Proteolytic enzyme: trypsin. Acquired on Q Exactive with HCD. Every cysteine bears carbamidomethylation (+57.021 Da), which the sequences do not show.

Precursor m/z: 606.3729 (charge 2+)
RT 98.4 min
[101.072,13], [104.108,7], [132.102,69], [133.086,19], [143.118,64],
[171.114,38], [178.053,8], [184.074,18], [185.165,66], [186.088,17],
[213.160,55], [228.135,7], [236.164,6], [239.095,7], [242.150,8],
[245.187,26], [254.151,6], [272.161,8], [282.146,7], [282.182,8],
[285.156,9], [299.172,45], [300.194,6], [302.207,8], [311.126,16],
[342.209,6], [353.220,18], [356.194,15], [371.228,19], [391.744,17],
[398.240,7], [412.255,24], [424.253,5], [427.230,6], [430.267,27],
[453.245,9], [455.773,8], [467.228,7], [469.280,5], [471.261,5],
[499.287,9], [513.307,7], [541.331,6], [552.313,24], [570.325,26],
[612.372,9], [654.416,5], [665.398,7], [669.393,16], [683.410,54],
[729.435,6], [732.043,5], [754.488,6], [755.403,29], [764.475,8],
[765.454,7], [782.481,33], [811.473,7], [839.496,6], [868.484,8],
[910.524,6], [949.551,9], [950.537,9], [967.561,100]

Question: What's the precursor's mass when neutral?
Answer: (m/z − 1.00728) × 2 = 1210.731 Da.

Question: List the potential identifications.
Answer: {"VLSALQAVQGLL": "99%"}

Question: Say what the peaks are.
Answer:
| m/z | ion |
|---|---|
| 967.56 | b10+ |
| 132.10 | y1+ |
| 185.17 | a2+ |
| 143.12 | internal AV-CO |
| 213.16 | b2+ |
| 683.41 | b7+ |
| 299.17 | internal QAV |
| 171.11 | internal AV |
| 782.48 | b8+ |
| 430.27 | y4+ |
| 245.19 | y2+ |
| 412.26 | y4-H2O+ |
| 371.23 | b4+ |
| 353.22 | b4-H2O+ |
| 186.09 | internal QG |
| 356.19 | internal AVQG |
| 101.07 | imm(Q) |
| 949.55 | b10-H2O+ |
| 612.37 | b6+ |
| 950.54 | b10-NH3+ |
| 285.16 | internal VQG |
| 272.16 | internal LSA |
| 242.15 | internal LQ |
| 302.21 | y3+ |
| 282.18 | b3-H2O+ |
| 764.48 | b8-H2O+ |
| 665.40 | b7-H2O+ |
| 228.14 | internal VQ |
| 398.24 | internal VQGL |
| 765.45 | b8-NH3+ |
| 754.49 | a8+ |
| 300.19 | b3+ |
| 427.23 | internal QAVQ |
| 254.15 | internal LSA-H2O |

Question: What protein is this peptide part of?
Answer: Angiotensinogen (AGT, P01019), residues 171 to 182.